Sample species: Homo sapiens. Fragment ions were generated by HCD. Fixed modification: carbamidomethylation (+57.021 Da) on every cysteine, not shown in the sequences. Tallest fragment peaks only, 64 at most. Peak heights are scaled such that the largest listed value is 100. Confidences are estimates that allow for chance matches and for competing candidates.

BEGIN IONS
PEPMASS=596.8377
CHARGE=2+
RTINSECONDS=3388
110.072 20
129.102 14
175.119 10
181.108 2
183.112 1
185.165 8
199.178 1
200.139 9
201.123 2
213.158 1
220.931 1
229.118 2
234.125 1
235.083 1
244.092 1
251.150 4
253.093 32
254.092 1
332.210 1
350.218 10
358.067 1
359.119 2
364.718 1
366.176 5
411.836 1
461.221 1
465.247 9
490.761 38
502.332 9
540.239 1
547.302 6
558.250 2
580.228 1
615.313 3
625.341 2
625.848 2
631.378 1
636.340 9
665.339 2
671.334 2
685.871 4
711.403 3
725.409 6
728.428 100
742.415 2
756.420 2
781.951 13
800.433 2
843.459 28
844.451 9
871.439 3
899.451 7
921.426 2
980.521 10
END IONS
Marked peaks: y1 +R at 175.119; y4 +TLL at 502.332; y5 +E at 631.378; y6 +P at 728.428; y6++ at 364.718; y7 +D at 843.459; y8 +H at 980.521; y8++ at 490.761; y9++ +L at 547.302; b2 +VL at 213.158; b3 +H at 350.218; b4 +D at 465.247; y6-NH3 at 711.403; b3-H2O at 332.210; a2 at 185.165; LH internal at 251.150; HD internal at 253.093; LHD internal at 366.176; imm H at 110.072
Leading candidate: VLHDPETLLR
Match confidence: very high
Other possibilities: none in contention
PTMs: none
Precursor error: -0.3 ppm
Intensity explained: 72%
Protein's organism: Homo sapiens
Order not shown by the fragments: T7-L9